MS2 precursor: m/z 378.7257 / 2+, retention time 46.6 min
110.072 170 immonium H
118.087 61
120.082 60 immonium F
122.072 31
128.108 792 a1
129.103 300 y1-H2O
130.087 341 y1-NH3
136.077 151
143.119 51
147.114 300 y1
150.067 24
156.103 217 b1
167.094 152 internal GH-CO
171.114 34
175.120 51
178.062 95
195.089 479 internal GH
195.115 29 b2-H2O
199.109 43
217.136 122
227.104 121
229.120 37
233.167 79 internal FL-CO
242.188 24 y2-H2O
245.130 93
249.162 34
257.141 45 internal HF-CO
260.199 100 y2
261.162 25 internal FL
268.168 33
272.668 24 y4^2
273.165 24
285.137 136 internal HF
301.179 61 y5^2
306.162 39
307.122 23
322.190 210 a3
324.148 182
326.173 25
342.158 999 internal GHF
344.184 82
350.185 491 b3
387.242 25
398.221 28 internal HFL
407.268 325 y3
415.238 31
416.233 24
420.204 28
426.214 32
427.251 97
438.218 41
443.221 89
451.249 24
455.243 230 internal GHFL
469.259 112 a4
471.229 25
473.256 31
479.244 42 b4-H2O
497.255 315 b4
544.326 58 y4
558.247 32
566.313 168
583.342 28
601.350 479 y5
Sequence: (+42.01)-LGHFLK
Est. probability: 98%
Lower-ranked matches: none
Mods: acetylation on the N-terminus
Molecular formula: C37H57N9O8
Explained intensity: 77%
Backbone bonds with an ion: 5 of 5
Residues whose order the peaks leave open: none

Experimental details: Species: Homo sapiens. Precursor fragmentation: HCD.